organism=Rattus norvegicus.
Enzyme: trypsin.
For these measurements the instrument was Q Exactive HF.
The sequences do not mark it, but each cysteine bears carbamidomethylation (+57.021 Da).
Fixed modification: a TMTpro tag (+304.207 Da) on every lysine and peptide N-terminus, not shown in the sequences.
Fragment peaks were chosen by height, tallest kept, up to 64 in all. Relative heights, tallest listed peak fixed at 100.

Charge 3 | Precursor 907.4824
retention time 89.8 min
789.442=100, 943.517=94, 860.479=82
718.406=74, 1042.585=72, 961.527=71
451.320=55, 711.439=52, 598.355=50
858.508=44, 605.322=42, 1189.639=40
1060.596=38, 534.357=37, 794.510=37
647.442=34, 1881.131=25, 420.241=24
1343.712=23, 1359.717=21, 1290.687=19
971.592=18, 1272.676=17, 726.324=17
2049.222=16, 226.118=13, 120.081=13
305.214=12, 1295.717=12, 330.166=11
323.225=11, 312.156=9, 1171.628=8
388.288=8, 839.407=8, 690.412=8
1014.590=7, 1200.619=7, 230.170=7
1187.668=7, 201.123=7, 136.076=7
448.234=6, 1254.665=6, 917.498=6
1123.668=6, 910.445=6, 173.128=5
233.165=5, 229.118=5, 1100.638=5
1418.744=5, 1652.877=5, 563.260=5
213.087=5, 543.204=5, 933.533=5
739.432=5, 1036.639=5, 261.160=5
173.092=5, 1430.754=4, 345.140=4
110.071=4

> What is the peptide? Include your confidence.
N[Deamidated]GQLAATVETAGDSELFLM[Oxidation]K (prob. 99%)

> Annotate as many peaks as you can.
{"451.320": "y1", "598.355": "y2", "711.439": "y3", "858.508": "y4", "971.592": "y5", "1100.638": "y6", "1187.668": "y7", "1359.717": "y9", "1430.754": "y10", "420.241": "b1", "605.322": "b3", "718.406": "b4", "789.442": "b5", "860.479": "b6", "961.527": "b7", "1060.596": "b8", "1189.639": "b9", "1290.687": "b10", "1418.744": "b12", "534.357": "y2-CH4SO", "647.442": "y3-CH4SO", "794.510": "y4-CH4SO", "1036.639": "y6-CH4SO", "1123.668": "y7-CH4SO", "1295.717": "y9-CH4SO", "943.517": "b7-H2O", "1042.585": "b8-H2O", "1171.628": "b9-H2O", "1272.676": "b10-H2O", "1343.712": "b11-H2O", "690.412": "a4", "933.533": "a7", "173.092": "internal AT", "173.128": "internal TV-CO", "201.123": "internal TV", "229.118": "internal VE", "233.165": "internal LF-CO", "261.160": "internal LF", "312.156": "internal TVE-H2O", "330.166": "internal TVE", "345.140": "internal TAGD", "120.081": "imm. F", "305.214": "tag ion"}

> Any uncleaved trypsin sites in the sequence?
No, none.

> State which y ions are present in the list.
y1, y2, y3, y4, y5, y6, y7, y9 and y10.

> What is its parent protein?
Fascin (Fscn1, P85845), residues 360 to 379; it is shared, with other genes numbering 1.